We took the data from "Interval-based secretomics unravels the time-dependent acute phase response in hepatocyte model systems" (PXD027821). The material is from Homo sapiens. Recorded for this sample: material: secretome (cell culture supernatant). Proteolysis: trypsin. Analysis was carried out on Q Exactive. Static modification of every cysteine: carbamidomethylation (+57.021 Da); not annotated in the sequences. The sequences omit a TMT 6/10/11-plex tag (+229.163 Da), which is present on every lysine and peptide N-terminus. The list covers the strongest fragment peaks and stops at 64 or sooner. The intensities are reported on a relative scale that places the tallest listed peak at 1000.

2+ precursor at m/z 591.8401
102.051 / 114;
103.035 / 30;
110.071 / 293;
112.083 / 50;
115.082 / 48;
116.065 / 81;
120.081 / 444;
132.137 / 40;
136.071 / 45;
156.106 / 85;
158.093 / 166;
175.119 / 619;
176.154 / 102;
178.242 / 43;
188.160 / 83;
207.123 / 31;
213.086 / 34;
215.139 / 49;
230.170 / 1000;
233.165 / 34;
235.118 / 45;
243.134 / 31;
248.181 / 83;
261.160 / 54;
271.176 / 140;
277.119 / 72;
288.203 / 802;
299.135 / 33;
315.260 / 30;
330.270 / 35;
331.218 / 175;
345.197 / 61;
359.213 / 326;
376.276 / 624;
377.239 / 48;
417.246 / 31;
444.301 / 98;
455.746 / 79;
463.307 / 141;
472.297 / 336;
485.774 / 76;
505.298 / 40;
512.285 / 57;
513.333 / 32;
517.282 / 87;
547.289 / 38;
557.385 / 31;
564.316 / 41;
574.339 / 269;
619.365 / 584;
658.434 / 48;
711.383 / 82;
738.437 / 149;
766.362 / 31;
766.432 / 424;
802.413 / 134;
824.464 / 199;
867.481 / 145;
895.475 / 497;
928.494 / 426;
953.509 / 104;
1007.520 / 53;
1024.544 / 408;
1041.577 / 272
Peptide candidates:
1. ELFFELR - 99%
Molecular formula: C54[13C]4H88N11[15N]O14; Cleavages seen: 6 of 6; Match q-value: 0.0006; Protein: Extracellular matrix organizing protein FRAS1 (FRAS1, Q86XX4); Neutral mass: 1181.666 Da; Order taken from the database: none
Peak labels: tag ion 230.170; y2 288.203; y1 175.119; b3 619.365; b5 895.475; F immonium 120.081; b4 766.432; b2 472.297; b1 359.213; y6 824.464; a1 331.218; y1-NH3 158.093; a4 738.437; a5 867.481; y2-NH3 271.176; a2 444.301; y5 711.383; int(FE) 277.119; int(LF) 261.160; int(EL-CO) 215.139; y4 564.316; y4-NH3 547.289; int(LF-CO) 233.165; y3 417.246; int(EL) 243.134